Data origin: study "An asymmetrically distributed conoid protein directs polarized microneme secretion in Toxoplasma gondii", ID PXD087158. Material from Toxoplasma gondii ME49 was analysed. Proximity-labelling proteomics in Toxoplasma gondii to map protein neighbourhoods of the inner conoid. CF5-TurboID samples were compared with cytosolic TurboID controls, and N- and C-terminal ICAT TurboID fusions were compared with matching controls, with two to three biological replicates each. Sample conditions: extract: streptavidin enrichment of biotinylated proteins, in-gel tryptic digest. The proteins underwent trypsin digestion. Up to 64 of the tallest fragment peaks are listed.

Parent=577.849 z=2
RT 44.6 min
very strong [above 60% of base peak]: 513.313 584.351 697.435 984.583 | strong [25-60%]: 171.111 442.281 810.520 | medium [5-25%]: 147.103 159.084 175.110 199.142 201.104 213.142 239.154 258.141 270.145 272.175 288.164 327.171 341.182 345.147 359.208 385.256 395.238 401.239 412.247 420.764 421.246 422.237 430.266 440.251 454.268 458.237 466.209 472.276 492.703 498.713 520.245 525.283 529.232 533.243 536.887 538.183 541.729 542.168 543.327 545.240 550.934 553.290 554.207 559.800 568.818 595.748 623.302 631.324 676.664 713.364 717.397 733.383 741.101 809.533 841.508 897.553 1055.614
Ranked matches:
1. VASSLLAAGPIR (0.99)
Calculated mass: 1153.6819 Da; Cleavages seen: 9 of 11; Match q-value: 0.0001; Protein: Uncharacterized protein (TGME49_203780, S8GE26); Residues: 347-358; Taxon: Toxoplasma gondii; Observed mass: 1153.683 Da; Order taken from the database: P10-R12
Ion assignments:
171.11 b2
258.14 b3
327.17 b4-H2O
385.26 y3
401.24 int. SSLL
440.25 b5-H2O
442.28 y4
513.31 y5
584.35 y6
697.44 y7
810.52 y8
897.55 y9
984.58 y10
1055.61 y11